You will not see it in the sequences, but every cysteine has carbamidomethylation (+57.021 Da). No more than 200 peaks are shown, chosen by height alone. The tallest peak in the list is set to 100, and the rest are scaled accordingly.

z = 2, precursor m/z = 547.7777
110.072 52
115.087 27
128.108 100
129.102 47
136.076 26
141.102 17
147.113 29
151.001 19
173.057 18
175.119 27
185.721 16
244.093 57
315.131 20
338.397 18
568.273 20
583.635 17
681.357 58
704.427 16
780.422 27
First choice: GDAAVLEYTR (secure, 99%)
Modified residues: none; Molecular formula: C47H75N13O17; Intensity explained: 41%; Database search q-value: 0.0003; Precursor neutral mass: 1093.541 Da
Explained peaks:
136.076 → imm Y
173.057 → b2
175.119 → y1
244.093 → b3
315.131 → b4
568.273 → y4
681.357 → y5
780.422 → y6

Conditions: organism=Cupriavidus necator H16. Biotinylated promoter DNA on streptavidin magnetic beads pulled down proteins from French-press lysates. Eluates were separated by SDS-PAGE, then in-gel reduced, alkylated and trypsin-digested, and desalted on C18 StageTips. Analysis used a 50 cm C18 nanoLC column on a Q Exactive HF, DDA top10 HCD. Recorded for this sample: strain: Re2058/pCB113 (derived from H16); material: promoter pull-down eluate from crude protein extract; medium: mineral salts medium with canola oil and urea; treatment: promoter DNA pull-down. Enzymatic digestion was performed using trypsin. Instrument: Q Exactive HF. Multiply charged fragments may be listed at their singly charged m/z, since the data were charge-deconvoluted.